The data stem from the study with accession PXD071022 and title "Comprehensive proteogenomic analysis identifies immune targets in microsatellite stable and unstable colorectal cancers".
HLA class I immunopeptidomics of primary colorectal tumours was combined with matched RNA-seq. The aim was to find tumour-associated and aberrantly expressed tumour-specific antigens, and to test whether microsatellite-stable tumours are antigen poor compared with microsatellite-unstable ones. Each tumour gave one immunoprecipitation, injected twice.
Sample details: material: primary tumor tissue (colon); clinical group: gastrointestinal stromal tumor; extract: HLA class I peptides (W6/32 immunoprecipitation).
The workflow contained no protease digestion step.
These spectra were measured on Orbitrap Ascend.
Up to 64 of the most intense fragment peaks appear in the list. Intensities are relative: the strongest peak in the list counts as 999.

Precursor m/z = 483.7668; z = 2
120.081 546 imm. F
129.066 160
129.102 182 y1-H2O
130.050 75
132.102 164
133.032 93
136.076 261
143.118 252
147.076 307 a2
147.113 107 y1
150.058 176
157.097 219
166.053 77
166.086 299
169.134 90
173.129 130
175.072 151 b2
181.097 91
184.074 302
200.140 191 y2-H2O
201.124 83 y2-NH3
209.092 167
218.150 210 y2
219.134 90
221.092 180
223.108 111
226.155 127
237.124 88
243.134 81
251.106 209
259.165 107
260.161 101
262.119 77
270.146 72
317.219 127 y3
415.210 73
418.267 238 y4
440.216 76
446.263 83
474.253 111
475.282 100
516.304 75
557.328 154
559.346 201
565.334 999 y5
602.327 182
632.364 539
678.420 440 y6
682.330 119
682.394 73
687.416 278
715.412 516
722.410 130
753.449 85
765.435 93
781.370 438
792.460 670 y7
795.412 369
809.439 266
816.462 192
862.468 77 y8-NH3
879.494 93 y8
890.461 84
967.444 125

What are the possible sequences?
1. SSNIFTVAK (99%)

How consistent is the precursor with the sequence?
Against the calculated m/z of 483.7664, the error is +0.9 ppm.

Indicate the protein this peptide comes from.
AP-1 complex subunit beta-1 (AP1B1, Q10567), residues 879 to 887.

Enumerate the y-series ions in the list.
y1, y2, y3, y4, y5, y6, y7 and y8.